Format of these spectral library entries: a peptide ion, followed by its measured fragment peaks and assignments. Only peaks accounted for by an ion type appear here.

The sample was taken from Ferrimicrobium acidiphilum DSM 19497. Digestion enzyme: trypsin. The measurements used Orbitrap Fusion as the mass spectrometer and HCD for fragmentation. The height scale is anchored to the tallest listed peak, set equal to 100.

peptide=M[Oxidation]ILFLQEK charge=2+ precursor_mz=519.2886
777.454 | 100 "y6+"
233.132 | 81 "a2+"
664.368 | 46 "y5+"
517.300 | 27 "y4+"
487.291 | 27 "parent-CH4SO++"
261.126 | 25 "b2+"
387.191 | 14 "y3-NH3+"
261.157 | 11 "LF internal"
374.210 | 10 "b3+"
404.213 | 9 "y3+"
386.205 | 9 "y3-H2O+"
890.534 | 8 "y7+"
276.156 | 8 "y2+"
258.143 | 7 "y2-H2O+"
129.103 | 7 "y1-H2O+"
147.113 | 6 "y1+"
Probability correct: 99%

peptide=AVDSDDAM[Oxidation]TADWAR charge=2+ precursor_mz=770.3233
1369.536 | 100 "y12+"
719.350 | 97 "y6+"
143.118 | 89 "a2+"
1305.534 | 72 "y12-CH4SO+"
866.384 | 68 "y7+"
1052.450 | 60 "y9+"
937.420 | 58 "y8+"
432.237 | 51 "y3+"
171.113 | 50 "b2+"
1254.510 | 49 "y11+"
1167.479 | 49 "y10+"
618.301 | 42 "y5+"
873.423 | 39 "y8-CH4SO+"
988.455 | 35 "y9-CH4SO+"
802.388 | 34 "y7-CH4SO+"
547.264 | 34 "y4+"
1190.514 | 31 "y11-CH4SO+"
286.141 | 27 "b3+"
246.157 | 25 "y2+"
1103.477 | 22 "y10-CH4SO+"
433.123 | 18 "DSDD internal"
1351.521 | 16 "y12-H2O+"
318.094 | 16 "DSD internal"
175.119 | 15 "y1+"
300.084 | 13 "DSD-H2O internal"
203.066 | 12 "DS internal"
1236.506 | 11 "y11-H2O+"
Probability correct: 99%